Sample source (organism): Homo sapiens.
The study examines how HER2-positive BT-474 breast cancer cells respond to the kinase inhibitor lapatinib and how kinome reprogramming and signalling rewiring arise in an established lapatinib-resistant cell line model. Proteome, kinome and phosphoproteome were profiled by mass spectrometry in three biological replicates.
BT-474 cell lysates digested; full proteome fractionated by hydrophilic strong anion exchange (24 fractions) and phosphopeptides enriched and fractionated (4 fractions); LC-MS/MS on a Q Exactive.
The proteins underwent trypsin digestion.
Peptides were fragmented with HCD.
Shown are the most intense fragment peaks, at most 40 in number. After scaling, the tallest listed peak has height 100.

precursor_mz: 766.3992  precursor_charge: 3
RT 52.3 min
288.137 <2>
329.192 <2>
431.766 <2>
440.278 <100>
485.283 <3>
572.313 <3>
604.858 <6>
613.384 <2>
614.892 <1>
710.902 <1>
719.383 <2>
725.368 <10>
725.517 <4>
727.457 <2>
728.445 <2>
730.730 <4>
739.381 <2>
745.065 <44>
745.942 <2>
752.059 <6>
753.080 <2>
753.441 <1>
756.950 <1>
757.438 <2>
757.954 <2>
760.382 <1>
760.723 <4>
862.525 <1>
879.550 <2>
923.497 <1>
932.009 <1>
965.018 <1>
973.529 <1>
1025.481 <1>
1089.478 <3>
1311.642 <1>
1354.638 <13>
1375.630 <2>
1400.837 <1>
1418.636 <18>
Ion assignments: y8 2+ (440.278), precursor-CH4SO 3+ (745.065), b12 (1418.636), b12-CH4SO (1354.638), y11 2+ (604.858), precursor-NH3 3+ (760.723), b9 (1089.478), y8-NH3 2+ (431.766), y8 (879.550), y3 (329.192), b2 (288.137), b9-CH4SO (1025.481), y17-NH3 2+ (923.497), y17 2+ (932.009), y13 2+ (710.902), y8-NH3 (862.525)
Candidate peptides:
  [Carbamyl]-MIM[Oxidation]ATNRPDTLDPALLRPGR | 0.80
  [Carbamyl]-M[Oxidation]IMATNRPDTLDPALLRPGR | 0.05
The fragments leave the site open.
Protein's organism: Homo sapiens
Neutral mass: 2296.176 Da